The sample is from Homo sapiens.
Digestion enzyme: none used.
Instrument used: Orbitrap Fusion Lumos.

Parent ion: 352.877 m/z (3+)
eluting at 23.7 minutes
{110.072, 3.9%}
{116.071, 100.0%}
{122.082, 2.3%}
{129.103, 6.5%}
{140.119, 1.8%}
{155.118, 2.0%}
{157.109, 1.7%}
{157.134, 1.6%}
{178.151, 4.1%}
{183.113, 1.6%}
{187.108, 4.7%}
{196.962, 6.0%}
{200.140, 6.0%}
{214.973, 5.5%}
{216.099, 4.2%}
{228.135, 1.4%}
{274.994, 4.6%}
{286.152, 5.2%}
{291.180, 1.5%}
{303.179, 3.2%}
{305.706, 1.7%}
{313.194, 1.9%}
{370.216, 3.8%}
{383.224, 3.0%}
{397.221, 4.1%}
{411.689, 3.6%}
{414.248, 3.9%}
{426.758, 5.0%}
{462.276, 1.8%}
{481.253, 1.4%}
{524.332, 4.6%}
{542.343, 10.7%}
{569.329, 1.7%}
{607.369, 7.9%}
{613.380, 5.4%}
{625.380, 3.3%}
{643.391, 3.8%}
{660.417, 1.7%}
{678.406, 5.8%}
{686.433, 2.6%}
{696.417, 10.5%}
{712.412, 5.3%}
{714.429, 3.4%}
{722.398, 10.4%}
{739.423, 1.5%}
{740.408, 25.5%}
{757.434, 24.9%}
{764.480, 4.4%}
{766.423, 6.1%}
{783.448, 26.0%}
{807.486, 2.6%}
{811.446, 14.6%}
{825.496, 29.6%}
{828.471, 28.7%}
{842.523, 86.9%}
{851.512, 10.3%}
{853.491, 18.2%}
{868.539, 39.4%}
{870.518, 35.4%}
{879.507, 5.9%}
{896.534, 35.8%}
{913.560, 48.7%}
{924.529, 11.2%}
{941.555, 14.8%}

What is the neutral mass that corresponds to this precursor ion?
1055.609 Da [(m/z − 1.00728) × 3].

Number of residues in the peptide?
Residues: 9.

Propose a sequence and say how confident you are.
REKKTNLAP, confident, 99%

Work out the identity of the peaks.
- y1, 116.07
- y2, 187.11
- b2, 286.15
- b3, 414.25
- b4, 542.34
- b5, 643.39
- b6, 757.43
- b7, 870.52
- b8, 941.56
- b3-NH3, 397.22
- b4-H2O, 524.33
- b5-H2O, 625.38
- b5-H2O++, 313.19
- b6-H2O, 739.42
- b6-NH3, 740.41
- b6-H2O++, 370.22
- b7-NH3, 853.49
- b7-H2O++, 426.76
- b8-NH3, 924.53
- b8-H2O++, 462.28
- a7, 842.52
- a8, 913.56

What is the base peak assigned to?
m/z: 116.071 | Ion: y1 | Description: the last residue (P), charge 1+